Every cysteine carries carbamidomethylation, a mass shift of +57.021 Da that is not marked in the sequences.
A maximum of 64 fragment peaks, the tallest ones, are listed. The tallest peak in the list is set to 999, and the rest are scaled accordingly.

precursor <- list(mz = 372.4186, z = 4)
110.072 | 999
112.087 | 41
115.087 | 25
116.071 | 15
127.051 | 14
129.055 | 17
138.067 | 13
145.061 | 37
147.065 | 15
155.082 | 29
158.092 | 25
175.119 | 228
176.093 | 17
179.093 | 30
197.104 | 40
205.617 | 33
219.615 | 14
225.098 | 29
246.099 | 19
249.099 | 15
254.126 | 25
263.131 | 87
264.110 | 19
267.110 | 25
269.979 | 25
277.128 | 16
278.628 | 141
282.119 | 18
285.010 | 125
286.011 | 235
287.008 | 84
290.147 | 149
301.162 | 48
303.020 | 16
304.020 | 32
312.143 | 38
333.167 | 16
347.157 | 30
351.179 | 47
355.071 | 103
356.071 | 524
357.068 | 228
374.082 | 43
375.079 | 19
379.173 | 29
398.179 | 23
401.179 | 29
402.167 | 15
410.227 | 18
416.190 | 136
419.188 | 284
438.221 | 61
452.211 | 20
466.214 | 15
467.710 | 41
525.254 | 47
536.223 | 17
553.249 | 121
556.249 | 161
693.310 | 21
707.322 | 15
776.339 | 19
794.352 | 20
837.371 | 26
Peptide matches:
1. DGSRHPGSHHEDR: high
Molecular formula: C58H87N25O22 | Calculated mass: 1485.6457 Da | Precursor error: -0.3 ppm | Matched intensity: 61% | Cleavages seen: 8 of 12 | Neutral mass: 1485.645 Da | Residues whose order the peaks leave open: D1-R4, P6-G7
Assignments: [(110.072, "imm H"), (112.087, "imm R-NH3"), (145.061, "a2"), (155.082, "internal PG"), (158.092, "y1-NH3"), (175.119, "y1"), (197.104, "internal SH-CO"), (225.098, "internal SH"), (249.099, "internal HE-H2O"), (264.110, "internal GSH-H2O"), (267.110, "internal HE"), (277.128, "b5 2+"), (278.628, "y4 2+"), (282.119, "internal GSH"), (290.147, "y2"), (301.162, "internal GSR"), (312.143, "y8 3+"), (347.157, "y5 2+"), (379.173, "internal HPGS"), (398.179, "b4-H2O"), (401.179, "y3-H2O"), (402.167, "y3-NH3"), (416.190, "b4"), (419.188, "y3"), (438.221, "internal GSRH"), (466.214, "b9 2+"), (467.710, "y8 2+"), (525.254, "a5"), (536.223, "b5-NH3"), (553.249, "b5"), (556.249, "y4"), (693.310, "y5"), (707.322, "b7"), (776.339, "b8-H2O"), (794.352, "b8")]

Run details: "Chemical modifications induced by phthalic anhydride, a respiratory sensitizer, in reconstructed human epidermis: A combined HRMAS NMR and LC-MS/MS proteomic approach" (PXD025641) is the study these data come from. The material is from Homo sapiens. Conditions of this sample: material: reconstructed human epidermis; treatment: phthalic anhydride (13C). Peptides were generated by digestion with trypsin. Measured on Q Exactive HF.